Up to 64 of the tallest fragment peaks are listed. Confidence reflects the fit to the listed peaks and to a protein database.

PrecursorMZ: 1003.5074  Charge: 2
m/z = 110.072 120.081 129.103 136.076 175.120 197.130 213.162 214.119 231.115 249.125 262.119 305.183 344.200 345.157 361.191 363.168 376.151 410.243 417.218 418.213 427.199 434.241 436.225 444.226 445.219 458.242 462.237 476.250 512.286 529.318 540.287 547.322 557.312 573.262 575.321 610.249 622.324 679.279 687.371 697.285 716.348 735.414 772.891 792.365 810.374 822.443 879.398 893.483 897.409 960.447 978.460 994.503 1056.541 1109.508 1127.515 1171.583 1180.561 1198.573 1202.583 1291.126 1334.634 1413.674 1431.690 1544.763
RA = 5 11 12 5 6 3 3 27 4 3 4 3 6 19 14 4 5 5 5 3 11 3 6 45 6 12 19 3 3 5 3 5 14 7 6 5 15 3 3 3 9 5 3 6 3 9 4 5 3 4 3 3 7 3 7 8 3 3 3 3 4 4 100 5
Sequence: VNFTIPYDYASISVMASK
Match confidence: confident, 99%
Also possible: n/a
PTMs: none
Chemical formula: C92H140N20O28S
Monoisotopic mass: 2004.9867 Da
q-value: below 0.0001
Measured neutral mass: 2005.000 Da
Fragment assignments: 305.183 y3; 436.225 y4; 622.324 y6; 735.414 y7; 822.443 y8; 893.483 y9; 1056.541 y10; 1334.634 y12; 1431.690 y13; 716.348 y13^2+; 1544.763 y14; 772.891 y14^2+; 214.119 b2; 361.191 b3; 462.237 b4; 575.321 b5; 129.103 y1-H2O; 418.213 y4-H2O; 1413.674 y13-H2O; 444.226 b4-H2O; 557.312 b5-H2O; 434.241 a4; 994.503 parent-H2O^2+; 231.115 int(FT-H2O); 249.125 int(FT); 262.119 int(NF); 345.157 int(NFT-H2O); 363.168 int(NFT); 376.151 int(PYD); 476.250 int(NFTI); 697.285 int(PYDYAS); 120.081 F immonium; 136.076 Y immonium

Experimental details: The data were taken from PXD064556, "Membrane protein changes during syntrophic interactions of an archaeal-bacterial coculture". Species in the dataset: Nitratidesulfovibrio vulgaris str. Hildenborough and Methanococcus maripaludis S2. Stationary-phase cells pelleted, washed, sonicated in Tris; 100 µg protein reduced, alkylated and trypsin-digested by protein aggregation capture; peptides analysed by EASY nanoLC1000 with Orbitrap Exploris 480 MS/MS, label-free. Conditions of this sample: material: whole cells; medium: CCMA medium, anaerobic, 37 °C; time: stationary phase. Proteins were proteolysed with trypsin. Instrument: Orbitrap Exploris 480; fragmentation: HCD.